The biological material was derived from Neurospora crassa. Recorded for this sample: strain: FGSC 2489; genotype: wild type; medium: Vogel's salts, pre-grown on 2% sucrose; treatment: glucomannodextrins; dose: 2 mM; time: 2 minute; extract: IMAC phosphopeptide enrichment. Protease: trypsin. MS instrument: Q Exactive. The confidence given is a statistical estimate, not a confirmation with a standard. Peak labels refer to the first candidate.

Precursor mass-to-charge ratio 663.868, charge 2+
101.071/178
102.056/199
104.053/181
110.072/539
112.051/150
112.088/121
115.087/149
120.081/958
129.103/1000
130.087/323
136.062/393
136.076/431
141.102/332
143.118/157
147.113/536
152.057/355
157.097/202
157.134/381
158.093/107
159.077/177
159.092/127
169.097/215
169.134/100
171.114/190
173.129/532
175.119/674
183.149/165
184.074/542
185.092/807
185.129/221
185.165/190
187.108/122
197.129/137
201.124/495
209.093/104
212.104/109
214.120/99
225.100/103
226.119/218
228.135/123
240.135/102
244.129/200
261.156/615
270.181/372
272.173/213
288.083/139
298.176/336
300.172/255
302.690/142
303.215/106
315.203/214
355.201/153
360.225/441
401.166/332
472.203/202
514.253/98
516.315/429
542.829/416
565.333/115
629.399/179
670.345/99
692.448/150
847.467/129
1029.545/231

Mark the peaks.
147.113,y1+ +K
261.156,y2+ +N
360.225,y3+ +V
516.315,y5+ +GV
629.399,y6+ +L
315.203,y6++
185.092,b2+ +[+42.0106]-AA
298.176,b3+ +L
355.201,b4+ +G
129.103,y1-H2O+
130.087,y1-NH3+
244.129,y2-NH3+
157.097,a2+
270.181,a3+
288.083,int GDD
401.166,int LGDD

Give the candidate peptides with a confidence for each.
1) [+42.0106]-AALGDDLLGVVNK (confident)